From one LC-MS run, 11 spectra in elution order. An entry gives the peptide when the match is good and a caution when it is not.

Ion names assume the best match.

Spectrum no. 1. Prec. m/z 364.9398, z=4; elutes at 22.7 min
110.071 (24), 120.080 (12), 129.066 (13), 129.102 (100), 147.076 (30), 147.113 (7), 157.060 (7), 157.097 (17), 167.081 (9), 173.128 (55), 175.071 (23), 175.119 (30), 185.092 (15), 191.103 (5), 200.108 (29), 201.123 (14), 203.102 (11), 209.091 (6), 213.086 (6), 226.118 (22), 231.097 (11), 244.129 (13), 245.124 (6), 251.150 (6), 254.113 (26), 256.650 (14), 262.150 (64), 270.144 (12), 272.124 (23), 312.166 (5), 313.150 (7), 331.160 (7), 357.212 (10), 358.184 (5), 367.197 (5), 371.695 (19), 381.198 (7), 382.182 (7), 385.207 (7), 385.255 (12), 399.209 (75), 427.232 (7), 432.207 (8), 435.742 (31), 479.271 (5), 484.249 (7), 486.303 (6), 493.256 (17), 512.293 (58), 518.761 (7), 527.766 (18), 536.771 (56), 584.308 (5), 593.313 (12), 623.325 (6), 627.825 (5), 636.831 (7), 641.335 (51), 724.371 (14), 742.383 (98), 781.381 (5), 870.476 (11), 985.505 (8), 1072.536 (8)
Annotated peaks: imm. H 110.071, SS-CO internal 147.076, SS-H2O internal 157.060, a2 157.097, b2-H2O 167.081, SL-CO internal 173.128, SS internal 175.071, y1 175.119, b2 185.092, y3-H2O++ 191.103, y3++ 200.108, SL internal 201.123, TQ[+0.9840]-CO internal 203.102, TQ[+0.9840]-H2O internal 213.086, TQ[+0.9840] internal 231.097, a3 244.129, y2-NH3 245.124, LH internal 251.150, b3-H2O 254.113, y4++ 256.650, y2 262.150, b3 272.124, y5-H2O++ 312.166, SDK-H2O internal 313.150, SDK internal 331.160, a4 357.212, b7++ 358.184, b4-H2O 367.197, y6++ 371.695, y3-H2O 381.198, y3-NH3 382.182, b4 385.207, y3 399.209, y7-NH3++ 427.232, SDKT internal 432.207, y7++ 435.742, y8-H2O++ 484.249, y8++ 493.256, y4 512.293, y9-H2O++ 527.766, y9++ 536.771, y10-H2O++ 584.308, y10++ 593.313, y5-H2O 623.325, y11-H2O++ 627.825, y11++ 636.831, y5 641.335, y6-H2O 724.371, y6 742.383, y7 870.476, y8 985.505, y9 1072.536
Putative IDs:
1. PSSLSDKTQ[+0.9840]LHSR: confident
Molecular formula: C60H101N19O23
Calculated mass: 1455.7318 Da
Error: -1.1 ppm
Protein match: Fermitin family homolog 3 (FERMT3, Q86UX7)
Taxon: Homo sapiens
Order taken from the database: P1-S2

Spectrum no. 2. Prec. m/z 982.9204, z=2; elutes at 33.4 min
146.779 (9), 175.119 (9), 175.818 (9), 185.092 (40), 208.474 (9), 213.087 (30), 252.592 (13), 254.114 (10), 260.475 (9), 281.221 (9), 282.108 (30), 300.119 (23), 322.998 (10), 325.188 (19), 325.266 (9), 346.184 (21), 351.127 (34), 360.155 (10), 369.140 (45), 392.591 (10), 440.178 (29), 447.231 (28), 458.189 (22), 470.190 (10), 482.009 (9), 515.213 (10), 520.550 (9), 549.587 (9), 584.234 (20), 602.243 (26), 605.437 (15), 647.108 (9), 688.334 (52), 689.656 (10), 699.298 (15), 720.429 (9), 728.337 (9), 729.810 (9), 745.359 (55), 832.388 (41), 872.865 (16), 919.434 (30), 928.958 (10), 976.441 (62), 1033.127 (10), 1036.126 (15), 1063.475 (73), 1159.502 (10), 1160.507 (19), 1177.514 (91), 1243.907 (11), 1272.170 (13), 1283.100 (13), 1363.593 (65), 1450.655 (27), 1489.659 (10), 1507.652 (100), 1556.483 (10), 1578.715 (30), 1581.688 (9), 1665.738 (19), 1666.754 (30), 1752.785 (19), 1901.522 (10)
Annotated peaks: y1 175.119, a2 185.092, b2 213.087, b3-H2O 282.108, b3 300.119, y3 346.184, b4-H2O 369.140, b5-H2O 440.178, y4 447.231, b5 458.189, b6 515.213, b7-H2O 584.234, b7 602.243, y7 688.334, y8-NH3 728.337, y8 745.359, y9 832.388, y10 919.434, y11 976.441, y12 1063.475, y13-H2O 1159.502, y13-NH3 1160.507, y13 1177.514, y14 1363.593, y15 1450.655, y16-H2O 1489.659, y16 1507.652, y17 1578.715, y18 1665.738, y18 13C 1666.754, y19 1752.785
Putative IDs:
1. N[+0.9840]PSSAGSWNSGSSGPGSTGNR: confident
Molecular formula: C77H117N27O34
Calculated mass: 1963.8256 Da
Error: +0.3 ppm
Protein match: Fibrinogen alpha chain (FGA, P02671)
Taxon: Homo sapiens
Order taken from the database: N1-P2, P15-S17, G19-N20

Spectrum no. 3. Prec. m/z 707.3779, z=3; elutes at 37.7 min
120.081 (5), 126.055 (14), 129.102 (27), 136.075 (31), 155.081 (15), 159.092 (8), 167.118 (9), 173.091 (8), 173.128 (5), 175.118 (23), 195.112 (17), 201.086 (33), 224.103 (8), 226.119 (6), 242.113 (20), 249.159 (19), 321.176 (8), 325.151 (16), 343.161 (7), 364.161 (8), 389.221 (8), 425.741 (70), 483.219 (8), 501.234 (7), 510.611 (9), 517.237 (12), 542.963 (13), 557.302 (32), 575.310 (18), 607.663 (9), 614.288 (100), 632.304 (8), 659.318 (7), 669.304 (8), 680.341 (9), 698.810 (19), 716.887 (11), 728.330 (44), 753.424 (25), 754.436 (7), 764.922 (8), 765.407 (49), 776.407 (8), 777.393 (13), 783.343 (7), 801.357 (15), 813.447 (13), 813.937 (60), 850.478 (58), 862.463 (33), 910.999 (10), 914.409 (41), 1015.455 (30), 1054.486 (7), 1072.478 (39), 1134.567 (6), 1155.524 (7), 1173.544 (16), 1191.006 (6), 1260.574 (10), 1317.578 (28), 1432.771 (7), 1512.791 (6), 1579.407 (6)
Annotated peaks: a2 173.091, y1 175.118, b2 201.086, PPPP internal 389.221, y8++ 425.741, y5 557.302, y17+++ 607.663, PPPPQN[+0.9840] internal 632.304, y13++ 716.887, y7 753.424, y14++ 765.407, y15++ 813.937, y8 850.478, y16++ 862.463, y17++ 910.999, y13 1432.771, y14-NH3 1512.791
Putative IDs:
1. EAVPPPPPQN[+0.9840]NKPPVPSTPR: possible
2. EAVPPPPPQNN[+0.9840]KPPVPSTPR: unlikely
3. EAVPPPPPQ[+0.9840]NNKPPVPSTPR: unlikely
The site of the modification is ambiguous.
Protein match: WAS/WASL-interacting protein family member 1 (WIPF1, O43516)
Taxon: Homo sapiens

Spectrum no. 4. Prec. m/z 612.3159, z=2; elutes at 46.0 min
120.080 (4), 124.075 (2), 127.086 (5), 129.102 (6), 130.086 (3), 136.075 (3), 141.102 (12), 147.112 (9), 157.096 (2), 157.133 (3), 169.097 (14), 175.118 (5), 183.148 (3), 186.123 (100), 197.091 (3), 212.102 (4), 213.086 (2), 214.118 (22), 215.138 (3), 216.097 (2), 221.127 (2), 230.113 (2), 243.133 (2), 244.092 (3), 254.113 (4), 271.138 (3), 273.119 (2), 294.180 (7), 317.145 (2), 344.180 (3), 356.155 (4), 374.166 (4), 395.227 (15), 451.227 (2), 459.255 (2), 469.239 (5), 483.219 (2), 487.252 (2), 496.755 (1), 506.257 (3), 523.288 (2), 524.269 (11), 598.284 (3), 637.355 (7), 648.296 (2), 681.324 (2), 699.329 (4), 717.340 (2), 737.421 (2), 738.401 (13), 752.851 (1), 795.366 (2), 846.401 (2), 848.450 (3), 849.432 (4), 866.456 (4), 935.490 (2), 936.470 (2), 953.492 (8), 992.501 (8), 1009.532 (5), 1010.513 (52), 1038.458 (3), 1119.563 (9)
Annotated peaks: imm. F 120.080, y1-H2O 129.102, y1-NH3 130.086, y1 147.112, VG internal 157.096, a2 186.123, b2-NH3 197.091, QT-H2O internal 212.102, b2 214.118, TL internal 215.138, SQ internal 216.097, QT internal 230.113, LQ[+0.9840] internal 243.133, b3-NH3 254.113, b3 271.138, GSQ internal 273.119, y2 294.180, SQT internal 317.145, TLQ[+0.9840] internal 344.180, GSQT internal 374.166, y3 395.227, y9-H2O++ 496.755, y4-H2O 506.257, y4 524.269, y5 637.355, y6 738.401, y7-H2O 848.450, y7-NH3 849.432, y7 866.456, y8-NH3 936.470, y8 953.492, y9-H2O 992.501, y9 1010.513
Putative IDs:
1. NVGSQTLQ[+0.9840]TFK: confident
Molecular formula: C53H86N14O19
Calculated mass: 1222.6194 Da
Error: -1.7 ppm
Protein match: Integrin alpha-IIb (ITGA2B, P08514)
Taxon: Homo sapiens
Order taken from the database: N1-V2

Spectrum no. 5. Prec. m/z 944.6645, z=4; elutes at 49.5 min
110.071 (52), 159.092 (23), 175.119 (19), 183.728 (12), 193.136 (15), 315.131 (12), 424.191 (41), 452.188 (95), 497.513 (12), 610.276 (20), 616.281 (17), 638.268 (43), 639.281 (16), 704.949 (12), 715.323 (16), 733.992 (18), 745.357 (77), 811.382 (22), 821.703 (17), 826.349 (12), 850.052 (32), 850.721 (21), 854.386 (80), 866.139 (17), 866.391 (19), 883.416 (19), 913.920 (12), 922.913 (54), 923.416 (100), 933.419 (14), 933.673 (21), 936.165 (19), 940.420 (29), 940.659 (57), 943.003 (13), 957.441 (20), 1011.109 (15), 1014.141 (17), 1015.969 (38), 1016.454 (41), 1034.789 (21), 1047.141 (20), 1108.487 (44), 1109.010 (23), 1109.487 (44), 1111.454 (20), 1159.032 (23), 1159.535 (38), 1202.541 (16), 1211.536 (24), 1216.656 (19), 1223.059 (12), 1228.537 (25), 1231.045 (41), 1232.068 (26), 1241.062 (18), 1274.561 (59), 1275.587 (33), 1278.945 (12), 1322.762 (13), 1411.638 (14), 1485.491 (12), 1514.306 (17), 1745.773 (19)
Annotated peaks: imm. H 110.071, imm. W 159.092, y1 175.119, b4 315.131, a5 424.191, b5 452.188, a6 610.276, b6 638.268, y8 745.357, b8 826.349, y25+++ 850.052, y17++ 854.386, y18-H2O++ 913.920, y18++ 922.913, y18++ 13C 923.416, b27+++ 940.420, y10 957.441, b29+++ 1011.109, y19++ 1015.969, y21++ 1108.487, b11-H2O 1111.454, y22++ 1159.032, y22++ 13C 1159.535, y23++ 1202.541, b12 1228.537, y24++ 1231.045, y25++ 1274.561
Putative IDs:
1. [+42.0106]-GSAGHWTSESSVSGSTGQWHSESGSFRPDSPGSGNAR: probable
Molecular formula: C156H227N51O60
Calculated mass: 3774.6279 Da
Error: +0.3 ppm
Protein match: Fibrinogen alpha chain (FGA, P02671)
Taxon: Homo sapiens
Order taken from the database: G1-G4, T7-S8, E9-V12, G17-Q18, S21-R27, P28-D29, S30-A36

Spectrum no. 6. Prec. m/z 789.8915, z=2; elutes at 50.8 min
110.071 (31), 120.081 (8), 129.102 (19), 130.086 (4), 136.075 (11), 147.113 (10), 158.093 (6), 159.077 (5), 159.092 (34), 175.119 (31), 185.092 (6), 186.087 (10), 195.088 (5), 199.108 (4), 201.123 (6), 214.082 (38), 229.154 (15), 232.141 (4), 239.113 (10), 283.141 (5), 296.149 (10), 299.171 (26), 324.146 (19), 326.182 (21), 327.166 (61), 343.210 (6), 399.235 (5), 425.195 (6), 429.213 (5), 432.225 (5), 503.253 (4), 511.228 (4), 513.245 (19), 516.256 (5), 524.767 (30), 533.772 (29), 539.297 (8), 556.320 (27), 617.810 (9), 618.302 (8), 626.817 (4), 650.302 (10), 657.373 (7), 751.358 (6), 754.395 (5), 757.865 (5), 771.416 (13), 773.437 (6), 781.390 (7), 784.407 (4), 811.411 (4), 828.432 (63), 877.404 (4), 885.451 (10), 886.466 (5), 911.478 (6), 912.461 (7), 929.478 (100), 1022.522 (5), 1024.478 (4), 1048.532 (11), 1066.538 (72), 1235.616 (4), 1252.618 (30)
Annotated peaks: imm. H 110.071, imm. Y 136.075, y1-NH3 158.093, y1 175.119, parent-NH3++ 781.390, y11-NH3 1235.616
Putative IDs:
1. YYAN[+0.9840]HTAQIEIVR: possible
2. YYANHTAQ[+0.9840]IEIVR: unlikely
The site of the modification is ambiguous.

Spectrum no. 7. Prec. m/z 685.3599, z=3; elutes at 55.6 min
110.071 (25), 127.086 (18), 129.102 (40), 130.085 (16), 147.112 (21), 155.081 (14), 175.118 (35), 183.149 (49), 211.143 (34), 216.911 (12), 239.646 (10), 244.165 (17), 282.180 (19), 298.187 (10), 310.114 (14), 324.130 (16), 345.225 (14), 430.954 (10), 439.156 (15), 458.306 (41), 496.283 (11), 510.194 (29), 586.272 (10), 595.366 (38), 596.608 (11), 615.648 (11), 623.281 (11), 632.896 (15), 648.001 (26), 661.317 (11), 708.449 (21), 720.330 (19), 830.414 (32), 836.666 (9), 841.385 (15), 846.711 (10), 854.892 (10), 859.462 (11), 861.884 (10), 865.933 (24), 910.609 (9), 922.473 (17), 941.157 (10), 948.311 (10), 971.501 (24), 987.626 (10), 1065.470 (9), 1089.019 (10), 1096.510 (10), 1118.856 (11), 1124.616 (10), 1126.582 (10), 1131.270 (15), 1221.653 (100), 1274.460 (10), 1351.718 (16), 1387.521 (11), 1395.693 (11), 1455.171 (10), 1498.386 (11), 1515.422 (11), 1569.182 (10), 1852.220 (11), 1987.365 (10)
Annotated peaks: imm. H 110.071, y1 175.118, a2 183.149, b2 211.143, PLA internal 282.180, y5++ 298.187, N[+0.9840]GH internal 310.114, GHE internal 324.130, y3 345.225, N[+0.9840]GHE internal 439.156, y4 458.306, y9-H2O++ 496.283, y5 595.366, y6 708.449, y15++ 830.414, y16++ 865.933, y17++ 922.473, y10 1124.616, y11 1221.653
Putative IDs:
1. IPLAN[+0.9840]GHEPDETALHLAVR: confident
Molecular formula: C90H144N26O29
Calculated mass: 2053.0593 Da
Error: -0.7 ppm
Protein match: Arf-GAP with SH3 domain, ANK repeat and PH domain-containing protein 2 (ASAP2, O43150)
Taxon: Homo sapiens
Order taken from the database: I1-P2, N5-E8, D10-A13, A17-V18

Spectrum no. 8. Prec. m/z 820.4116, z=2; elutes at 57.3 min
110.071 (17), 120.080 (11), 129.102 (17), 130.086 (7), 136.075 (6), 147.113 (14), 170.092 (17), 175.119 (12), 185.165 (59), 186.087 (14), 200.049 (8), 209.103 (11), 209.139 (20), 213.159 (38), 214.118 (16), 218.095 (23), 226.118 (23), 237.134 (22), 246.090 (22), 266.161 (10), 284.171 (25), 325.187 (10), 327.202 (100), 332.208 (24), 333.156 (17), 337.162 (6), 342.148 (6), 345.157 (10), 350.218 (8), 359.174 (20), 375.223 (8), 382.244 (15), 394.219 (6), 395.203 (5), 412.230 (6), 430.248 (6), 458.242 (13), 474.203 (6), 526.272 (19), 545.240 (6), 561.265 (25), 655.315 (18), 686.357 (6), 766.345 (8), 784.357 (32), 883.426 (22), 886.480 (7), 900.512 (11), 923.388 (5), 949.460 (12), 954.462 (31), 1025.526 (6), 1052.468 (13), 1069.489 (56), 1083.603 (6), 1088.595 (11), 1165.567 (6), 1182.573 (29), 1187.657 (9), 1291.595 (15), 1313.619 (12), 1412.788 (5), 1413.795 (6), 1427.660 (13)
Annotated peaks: imm. H 110.071, y1-H2O 129.102, y1-NH3 130.086, y1 147.113, a2 185.165, b2 213.159, VN internal 214.118, NM-CO internal 218.095, NM internal 246.090, y2-H2O 266.161, y2 284.171, b3 327.202, VNM internal 345.157, NML internal 359.174, y3-H2O 394.219, y3-NH3 395.203, y3 412.230, a4 430.248, b4 458.242, NMLD internal 474.203, y4 526.272, y5 655.315, b6 686.357, y6-H2O 766.345, y6 784.357, y7 883.426, y8 954.462, y9-NH3 1052.468, y9 1069.489, y10 1182.573, y11 1313.619, y12 1427.660
Putative IDs:
1. LVNMLDAVQ[+0.9840]ENQHK: confident
Molecular formula: C69H114N20O24S
Calculated mass: 1638.8036 Da
Error: +3.1 ppm
Protein match: Caveolae-associated protein 2 (CAVIN2, O95810)
Taxon: Homo sapiens
Order taken from the database: L1-V2

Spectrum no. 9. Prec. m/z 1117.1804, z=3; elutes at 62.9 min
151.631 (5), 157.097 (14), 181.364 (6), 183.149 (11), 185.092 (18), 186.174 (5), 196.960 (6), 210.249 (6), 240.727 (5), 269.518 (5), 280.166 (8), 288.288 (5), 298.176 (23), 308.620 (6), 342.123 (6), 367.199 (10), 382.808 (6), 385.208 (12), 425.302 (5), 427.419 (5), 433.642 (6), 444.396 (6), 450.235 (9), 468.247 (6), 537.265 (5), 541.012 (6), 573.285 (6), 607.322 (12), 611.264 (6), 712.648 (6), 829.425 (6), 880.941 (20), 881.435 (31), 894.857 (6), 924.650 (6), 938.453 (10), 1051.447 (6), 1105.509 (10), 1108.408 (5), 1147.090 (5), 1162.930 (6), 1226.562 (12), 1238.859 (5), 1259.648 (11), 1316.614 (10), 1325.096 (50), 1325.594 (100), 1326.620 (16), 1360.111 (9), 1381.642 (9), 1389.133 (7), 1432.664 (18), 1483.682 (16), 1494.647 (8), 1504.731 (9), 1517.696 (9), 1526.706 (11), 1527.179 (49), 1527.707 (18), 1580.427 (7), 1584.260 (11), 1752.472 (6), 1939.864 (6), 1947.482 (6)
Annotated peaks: a2 157.097, b2 185.092, b3-H2O 280.166, b3 298.176, b4-H2O 367.199, b4 385.208, b5-H2O 468.247, b6 573.285, y5 607.322, y14++ 880.941, b9-H2O 881.435, y15++ 938.453, y10 1259.648, y22++ 1325.096, y22++ 13C 1325.594, y23++ 1389.133, y24++ 1432.664, y26-H2O++ 1517.696, y26++ 1526.706
Putative IDs:
1. SPISTSQPTNQSMDDTREDIYVNYPTFSR: probable
Molecular formula: C142H217N39O53S
Calculated mass: 3348.5205 Da
Error: -0.3 ppm
Protein match: CD226 antigen (CD226, Q15762)
Taxon: Homo sapiens
Order taken from the database: S1-P2, P8-D14, T16-D19, I20-Y24, P25-R29

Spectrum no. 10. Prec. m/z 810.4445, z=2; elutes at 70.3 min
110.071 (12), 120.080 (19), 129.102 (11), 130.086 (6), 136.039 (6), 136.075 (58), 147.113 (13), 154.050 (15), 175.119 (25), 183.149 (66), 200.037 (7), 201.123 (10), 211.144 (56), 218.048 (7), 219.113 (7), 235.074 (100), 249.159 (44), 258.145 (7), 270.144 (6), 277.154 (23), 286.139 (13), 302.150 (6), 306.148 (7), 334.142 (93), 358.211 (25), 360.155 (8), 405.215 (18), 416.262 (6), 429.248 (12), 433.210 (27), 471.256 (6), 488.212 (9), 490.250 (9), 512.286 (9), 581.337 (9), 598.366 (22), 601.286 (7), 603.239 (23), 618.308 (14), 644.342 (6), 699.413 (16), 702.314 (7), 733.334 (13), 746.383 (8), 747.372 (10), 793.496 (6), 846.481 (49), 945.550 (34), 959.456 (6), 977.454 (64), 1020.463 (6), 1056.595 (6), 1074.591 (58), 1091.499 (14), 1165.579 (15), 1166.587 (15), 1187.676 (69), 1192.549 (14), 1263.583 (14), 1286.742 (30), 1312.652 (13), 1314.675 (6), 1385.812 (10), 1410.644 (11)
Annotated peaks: imm. F 120.080, y1 175.119, b2 235.074, b3-CH4SO 270.144, a3 306.148, b3 334.142, a4 405.215, b4 433.210, y5-NH3 581.337, y5 598.366, y6 699.413, y7 846.481, y8 945.550, y9 1074.591, y10 1187.676, y11 1286.742, y12 1385.812
Putative IDs:
1. SM[+15.9949]VVIEVFTPVVQR: confident
Molecular formula: C73H122N18O21S
Calculated mass: 1618.8753 Da
Error: -0.5 ppm
Protein match: C-Maf-inducing protein (CMIP, Q8IY22)
Taxon: Homo sapiens
Order taken from the database: S1-M2, P10-Q13

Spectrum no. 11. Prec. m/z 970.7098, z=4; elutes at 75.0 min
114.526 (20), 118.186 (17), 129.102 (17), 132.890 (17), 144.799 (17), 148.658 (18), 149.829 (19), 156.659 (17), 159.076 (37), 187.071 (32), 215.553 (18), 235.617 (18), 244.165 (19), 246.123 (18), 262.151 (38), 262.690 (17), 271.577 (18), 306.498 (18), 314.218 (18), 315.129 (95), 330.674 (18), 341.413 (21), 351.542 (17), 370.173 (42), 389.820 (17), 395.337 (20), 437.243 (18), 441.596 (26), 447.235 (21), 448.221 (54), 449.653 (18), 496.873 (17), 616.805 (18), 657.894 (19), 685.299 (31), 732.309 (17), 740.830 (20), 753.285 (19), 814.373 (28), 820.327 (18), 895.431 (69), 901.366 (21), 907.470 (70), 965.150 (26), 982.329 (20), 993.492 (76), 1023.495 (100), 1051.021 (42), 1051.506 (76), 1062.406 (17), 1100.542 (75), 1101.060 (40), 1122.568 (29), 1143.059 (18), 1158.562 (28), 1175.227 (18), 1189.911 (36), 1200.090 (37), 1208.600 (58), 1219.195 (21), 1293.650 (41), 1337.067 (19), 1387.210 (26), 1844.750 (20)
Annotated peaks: a2 159.076, b2 187.071, y2 262.151, b3 315.129, y7++ 448.221, y5 685.299, y7 895.431, y16++ 907.470, y18++ 993.492, y9 1023.495, y19++ 1051.021, y20++ 1100.542, y10 1122.568, y22-NH3++ 1200.090, y22++ 1208.600, y24++ 1293.650
Putative IDs:
1. GEQMASYFGHSVAVTDVN[+0.9840]GDGRHDLLVGAPLYMESR: probable
Molecular formula: C167H255N47O56S2
Calculated mass: 3878.7992 Da
Error: +2.8 ppm
Protein match: Integrin alpha-IIb (ITGA2B, P08514)
Taxon: Homo sapiens
Order taken from the database: G1-E2, M4-V12, A13-V14, T15-D16, G19-D20, G21-L26, G28-A29, P30-L31, Y32-E34, S35-R36

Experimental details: The sample was prepared from Homo sapiens. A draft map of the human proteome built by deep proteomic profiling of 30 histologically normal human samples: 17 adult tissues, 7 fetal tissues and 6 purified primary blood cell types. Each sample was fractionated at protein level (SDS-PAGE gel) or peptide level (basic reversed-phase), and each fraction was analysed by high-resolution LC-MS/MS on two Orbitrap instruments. Enzymatic digestion was performed using trypsin. The data were collected using HCD fragmentation.